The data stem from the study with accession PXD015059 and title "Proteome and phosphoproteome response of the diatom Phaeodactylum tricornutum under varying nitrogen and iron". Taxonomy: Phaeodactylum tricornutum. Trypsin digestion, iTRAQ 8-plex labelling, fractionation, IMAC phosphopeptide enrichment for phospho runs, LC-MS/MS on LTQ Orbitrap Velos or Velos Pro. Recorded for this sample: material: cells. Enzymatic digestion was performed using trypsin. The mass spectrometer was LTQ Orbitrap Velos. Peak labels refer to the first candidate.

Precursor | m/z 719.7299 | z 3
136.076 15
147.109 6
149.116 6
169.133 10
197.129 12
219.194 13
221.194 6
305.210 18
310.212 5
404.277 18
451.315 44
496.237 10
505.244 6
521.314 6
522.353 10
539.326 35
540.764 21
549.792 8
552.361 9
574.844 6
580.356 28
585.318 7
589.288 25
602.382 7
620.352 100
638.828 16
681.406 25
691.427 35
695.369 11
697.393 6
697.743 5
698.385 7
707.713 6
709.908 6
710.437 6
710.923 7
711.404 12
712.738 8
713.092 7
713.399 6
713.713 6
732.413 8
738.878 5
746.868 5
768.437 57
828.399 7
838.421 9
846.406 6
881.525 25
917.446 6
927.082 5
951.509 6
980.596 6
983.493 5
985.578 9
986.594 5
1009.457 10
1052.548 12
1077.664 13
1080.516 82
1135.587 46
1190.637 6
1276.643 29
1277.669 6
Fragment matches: 136.076 -> imm(Y); 169.133 -> int(PV-CO); 197.129 -> int(PV); 305.210 -> intact tag; 310.212 -> int(PVI); 451.315 -> y1+; 496.237 -> b8-H2O++; 505.244 -> b8++; 539.326 -> y7++; 540.764 -> b9++; 574.844 -> y8++; 580.356 -> y2+; 589.288 -> b10++; 638.828 -> b11++; 681.406 -> y3+; 695.369 -> b12++; 698.385 -> parent-CH4SO+++; 713.713 -> parent-H2O+++; 738.878 -> b13++; 768.437 -> y4+; 828.399 -> b7-H2O+; 846.406 -> b7+; 881.525 -> y5+; 980.596 -> y6+; 1077.664 -> y7+; 1080.516 -> b9+; 1276.643 -> b11+
Candidates, best first:
  IHFM[+15.9949]LTSYAPVISTEK[+304.2054] [95%]
Modifications: oxidation on M4 and an iTRAQ 8-plex tag on K16
Formula: C92[13C]7H157N22[15N]O28S
Error: +8.5 ppm
Share of listed intensity explained: 55%
Bonds covered: 9 of 15
Source protein: Tubulin alpha chain (Q5G916)
Position in protein: 265-280
Stretches of unproven order: I1-S7